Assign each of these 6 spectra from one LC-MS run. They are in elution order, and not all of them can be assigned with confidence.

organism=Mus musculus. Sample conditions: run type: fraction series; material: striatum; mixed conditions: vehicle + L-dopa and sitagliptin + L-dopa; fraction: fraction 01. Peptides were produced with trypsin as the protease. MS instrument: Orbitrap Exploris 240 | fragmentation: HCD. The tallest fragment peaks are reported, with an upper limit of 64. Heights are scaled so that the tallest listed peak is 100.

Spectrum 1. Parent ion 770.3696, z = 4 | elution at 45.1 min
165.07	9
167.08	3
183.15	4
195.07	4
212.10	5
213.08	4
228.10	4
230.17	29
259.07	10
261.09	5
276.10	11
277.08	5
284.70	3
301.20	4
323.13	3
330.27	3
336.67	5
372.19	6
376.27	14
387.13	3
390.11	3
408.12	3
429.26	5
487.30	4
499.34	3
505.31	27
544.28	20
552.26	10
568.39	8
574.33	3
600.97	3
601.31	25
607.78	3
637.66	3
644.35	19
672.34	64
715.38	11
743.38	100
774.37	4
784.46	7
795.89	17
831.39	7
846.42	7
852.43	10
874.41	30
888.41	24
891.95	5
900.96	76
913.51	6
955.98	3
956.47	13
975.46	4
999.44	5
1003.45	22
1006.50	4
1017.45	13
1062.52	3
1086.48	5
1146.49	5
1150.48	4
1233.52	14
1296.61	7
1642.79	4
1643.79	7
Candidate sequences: {"[+229.1629]-AQDGAAMEM[+15.9949]QPLK[+229.1629]SEEGGD[-18.0106]GDEK[+229.1629]": 0.45, "[+229.1629]-AQDGAAMEM[+15.9949]QPLK[+229.1629]SEEGGDGD[-18.0106]EK[+229.1629]": 0.45}
From protein: Plasma membrane calcium-transporting ATPase 1 (Atp2b1, G5E829); Residues: 325-347; Measured neutral mass: 3077.449 Da
Peak identities (top candidate): 230.17 (whole tag); 259.07 (int. EM[+15.9949]-H2O); 261.09 (int. ME); 276.10 (int. M[+15.9949]Q); 277.08 (int. EM[+15.9949]); 301.20 (b1); 376.27 (y1); 390.11 (int. MEM[+15.9949]-H2O); 408.12 (int. MEM[+15.9949]); 429.26 (b2); 487.30 (y2-H2O); 505.31 (y2); 544.28 (b3); 568.39 (int. PLK[+229.1629]); 574.33 (int. K[+229.1629]SE); 600.97 (y13+++); 601.31 (b4); 644.35 (a5); 672.34 (b5); 715.38 (a6); 743.38 (b6); 774.37 (y5); 784.46 (int. PLK[+229.1629]SE); 795.89 (y11++); 831.39 (y6); 846.42 (a7); 852.43 (y12++); 874.41 (b7); 888.41 (y7); 891.95 (y13-H2O++); 900.96 (y13++); 913.51 (int. PLK[+229.1629]SEE); 955.98 (y14-H2O++); 956.47 (y14-NH3++); 975.46 (a8); 999.44 (y8-H2O); 1003.45 (b8); 1017.45 (y8); 1146.49 (y9); 1150.48 (b9); 1233.52 (y10)

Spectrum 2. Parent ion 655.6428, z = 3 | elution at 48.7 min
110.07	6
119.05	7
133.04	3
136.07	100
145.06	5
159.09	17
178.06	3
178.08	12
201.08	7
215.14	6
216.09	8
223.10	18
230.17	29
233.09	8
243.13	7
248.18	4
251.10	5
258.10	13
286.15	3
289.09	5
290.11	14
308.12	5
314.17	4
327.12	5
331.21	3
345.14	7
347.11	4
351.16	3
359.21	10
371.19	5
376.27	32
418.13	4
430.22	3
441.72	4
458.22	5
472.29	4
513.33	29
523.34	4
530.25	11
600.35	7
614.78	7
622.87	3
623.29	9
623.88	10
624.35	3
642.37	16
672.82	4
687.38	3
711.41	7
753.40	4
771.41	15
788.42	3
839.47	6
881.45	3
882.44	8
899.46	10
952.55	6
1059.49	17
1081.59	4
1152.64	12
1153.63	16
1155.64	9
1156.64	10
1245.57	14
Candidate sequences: {"YSGAELVWC[+57.0215]QEEHK[+229.1629]": 0.99}
Modifications: carbamidomethylation on C9 and a TMT 6/10/11-plex tag on K14; Calculated mass: 1963.9301 Da; From protein: 2-oxoglutarate dehydrogenase-like, mitochondrial (Ogdhl, E9Q7L0); Residues: 953-966; Measured neutral mass: 1963.907 Da
Peak identities: 110.07 (immonium H); 133.04 (immonium C(cam)); 136.07 (immonium Y); 145.06 (int. SG); 159.09 (immonium W); 201.08 (int. AE); 215.14 (int. EL-CO); 216.09 (int. SGA); 223.10 (a2); 230.17 (whole tag); 233.09 (b2-H2O); 243.13 (int. EL); 251.10 (b2); 258.10 (int. QE); 286.15 (int. VW); 289.09 (int. C[+57.0215]Q); 290.11 (b3-H2O); 308.12 (b3); 314.17 (int. AEL); 345.14 (int. SGAE); 347.11 (int. WC[+57.0215]); 371.19 (int. GAEL); 376.27 (y1); 418.13 (int. C[+57.0215]QE); 441.72 (y5-NH3++); 513.33 (y2); 530.25 (y6++); 614.78 (y7-NH3++); 623.29 (y7++); 624.35 (y3-H2O); 642.37 (y3); 672.82 (y8++); 753.40 (y4-H2O); 771.41 (y4); 881.45 (y5-H2O); 882.44 (y5-NH3); 899.46 (y5); 1059.49 (y6); 1245.57 (y7)

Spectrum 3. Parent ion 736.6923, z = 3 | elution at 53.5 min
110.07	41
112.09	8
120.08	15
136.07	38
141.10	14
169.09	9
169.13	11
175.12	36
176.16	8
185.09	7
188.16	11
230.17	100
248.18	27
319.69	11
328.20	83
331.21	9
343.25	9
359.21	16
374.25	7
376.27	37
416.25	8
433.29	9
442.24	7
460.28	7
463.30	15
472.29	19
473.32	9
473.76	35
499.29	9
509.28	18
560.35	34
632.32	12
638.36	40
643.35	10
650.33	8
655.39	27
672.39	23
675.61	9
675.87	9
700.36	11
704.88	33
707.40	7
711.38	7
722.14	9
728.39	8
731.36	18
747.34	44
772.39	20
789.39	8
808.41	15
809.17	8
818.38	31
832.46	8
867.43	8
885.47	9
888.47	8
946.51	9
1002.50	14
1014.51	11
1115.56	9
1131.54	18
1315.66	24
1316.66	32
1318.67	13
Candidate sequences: {"[+229.1629]-EIC[+57.0215]N[+0.9840]AYTELNDPVRQR": 0.90}
Modifications: a TMT 6/10/11-plex tag on the N-terminus, carbamidomethylation on C3 and deamidation on N4; Calculated mass: 2207.0844 Da; From protein: Lysine--tRNA ligase (Kars1, Q99MN1); Residues: 492-507; Measured neutral mass: 2207.055 Da
Peak identities: 112.09 (immonium R-NH3); 136.07 (immonium Y); 175.12 (y1); 230.17 (whole tag); 319.69 (y5-NH3++); 328.20 (y5++); 331.21 (a1); 359.21 (b1); 442.24 (y3-NH3); 472.29 (b2); 632.32 (b3); 638.36 (y5-NH3); 655.39 (y5); 731.36 (y12++); 747.34 (b4); 818.38 (b5); 867.43 (y7-NH3)

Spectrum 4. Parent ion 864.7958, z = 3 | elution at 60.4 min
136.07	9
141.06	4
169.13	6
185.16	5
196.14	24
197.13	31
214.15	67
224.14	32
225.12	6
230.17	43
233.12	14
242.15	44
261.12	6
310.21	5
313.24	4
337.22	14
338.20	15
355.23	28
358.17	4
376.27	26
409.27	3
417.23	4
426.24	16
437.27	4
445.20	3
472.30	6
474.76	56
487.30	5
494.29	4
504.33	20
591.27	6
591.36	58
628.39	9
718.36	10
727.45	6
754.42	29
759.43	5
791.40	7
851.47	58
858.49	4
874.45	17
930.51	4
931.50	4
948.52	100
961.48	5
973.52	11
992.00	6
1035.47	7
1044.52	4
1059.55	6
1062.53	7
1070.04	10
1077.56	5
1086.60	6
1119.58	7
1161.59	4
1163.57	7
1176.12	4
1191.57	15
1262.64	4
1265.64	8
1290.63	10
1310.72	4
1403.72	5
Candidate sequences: {"QLIVGVNK[+229.1629]MDSTEPPYSQK[+229.1629]": 0.99}
Modifications: a TMT 6/10/11-plex tag on K8 and a TMT 6/10/11-plex tag on K19; Calculated mass: 2591.4035 Da; From protein: Elongation factor 1-alpha 1 (Eef1a1, P10126); Residues: 147-165; Measured neutral mass: 2591.366 Da
Peak identities: 136.07 (immonium Y); 214.15 (a2); 224.14 (b2-H2O); 225.12 (b2-NH3); 230.17 (whole tag); 233.12 (int. PY-CO); 242.15 (b2); 261.12 (int. PY); 337.22 (b3-H2O); 338.20 (b3-NH3); 355.23 (b3); 358.17 (int. PPY); 376.27 (y1); 417.23 (y5-H2O++); 426.24 (y5++); 437.27 (b4-NH3); 445.20 (int. PPYS); 472.30 (int. NK[+229.1629]); 474.76 (y6++); 487.30 (y2-NH3); 494.29 (b5-NH3); 504.33 (y2); 591.36 (y3); 628.39 (int. GVNK[+229.1629]); 718.36 (int. NK[+229.1629]MD); 754.42 (y4); 851.47 (y5); 930.51 (y6-H2O); 931.50 (y6-NH3); 948.52 (y6); 992.00 (y13++); 1059.55 (y7-H2O); 1070.04 (y15++); 1077.56 (y7); 1119.58 (y16++); 1176.12 (y17++); 1265.64 (y9); 1310.72 (b10-NH3)

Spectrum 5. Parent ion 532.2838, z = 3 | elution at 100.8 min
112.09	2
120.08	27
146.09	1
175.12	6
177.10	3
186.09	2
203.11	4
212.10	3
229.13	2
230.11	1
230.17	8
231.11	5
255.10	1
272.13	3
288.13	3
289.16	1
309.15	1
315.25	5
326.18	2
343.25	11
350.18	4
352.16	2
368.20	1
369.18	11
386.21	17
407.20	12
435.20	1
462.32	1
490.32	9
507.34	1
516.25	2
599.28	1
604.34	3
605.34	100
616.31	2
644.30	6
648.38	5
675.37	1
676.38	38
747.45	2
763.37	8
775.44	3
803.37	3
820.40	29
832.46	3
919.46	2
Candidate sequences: {"[+229.1629]-IFDAVGFT[-18.0106]FPNR": 0.90}
Modifications: a TMT 6/10/11-plex tag on the N-terminus and dehydration on T8; Calculated mass: 1593.8507 Da; From protein: Neurochondrin (Ncdn, Q9Z0E0); Residues: 76-87; Measured neutral mass: 1593.830 Da
Peak identities: 112.09 (immonium R-NH3); 120.08 (immonium F); 175.12 (y1); 203.11 (int. FT[-18.0106]-CO); 212.10 (int. PN); 230.17 (whole tag); 231.11 (int. FT[-18.0106]); 272.13 (y2-NH3); 288.13 (int. GFT[-18.0106]); 289.16 (y2); 315.25 (a1); 343.25 (b1); 368.20 (y3-H2O); 369.18 (y3-NH3); 386.21 (y3); 435.20 (int. GFT[-18.0106]F); 462.32 (a2); 490.32 (b2); 516.25 (y4-NH3); 599.28 (y5-NH3); 605.34 (b3); 616.31 (y5); 648.38 (a4); 676.38 (b4); 747.45 (a5); 763.37 (y6); 775.44 (b5); 803.37 (y7-NH3); 820.40 (y7); 832.46 (b6); 919.46 (y8)

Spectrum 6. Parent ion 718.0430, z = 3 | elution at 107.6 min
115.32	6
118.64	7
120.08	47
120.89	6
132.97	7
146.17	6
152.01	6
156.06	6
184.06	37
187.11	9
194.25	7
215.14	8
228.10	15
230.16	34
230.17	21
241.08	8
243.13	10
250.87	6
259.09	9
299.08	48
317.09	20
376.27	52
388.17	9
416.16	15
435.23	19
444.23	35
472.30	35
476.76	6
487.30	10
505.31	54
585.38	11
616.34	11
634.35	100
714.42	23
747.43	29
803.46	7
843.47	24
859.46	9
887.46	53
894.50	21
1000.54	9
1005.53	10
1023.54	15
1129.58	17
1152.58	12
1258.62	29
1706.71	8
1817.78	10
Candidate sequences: {"[+229.1629]-TDVNK[+100.0160]IEEFLEEK[+229.1629]": 0.90}
Modifications: a TMT 6/10/11-plex tag on the N-terminus, succinylation on K5 and a TMT 6/10/11-plex tag on K13; Calculated mass: 2151.1353 Da; From protein: Chloride intracellular channel protein 6 (Clic6, Q8BHB9); Residues: 430-442; Measured neutral mass: 2151.107 Da
Peak identities: 120.08 (immonium F); 215.14 (int. IE-CO); 230.16 (whole tag); 241.08 (int. EE-H2O); 243.13 (int. IE); 259.09 (int. EE); 376.27 (y1); 435.23 (b5-H2O++); 444.23 (b5++); 487.30 (y2-H2O); 505.31 (y2); 616.34 (y3-H2O); 634.35 (y3); 747.43 (y4); 859.46 (a5); 887.46 (b5); 894.50 (y5); 1000.54 (b6); 1005.53 (y6-H2O); 1023.54 (y6); 1129.58 (b7); 1152.58 (y7); 1258.62 (b8)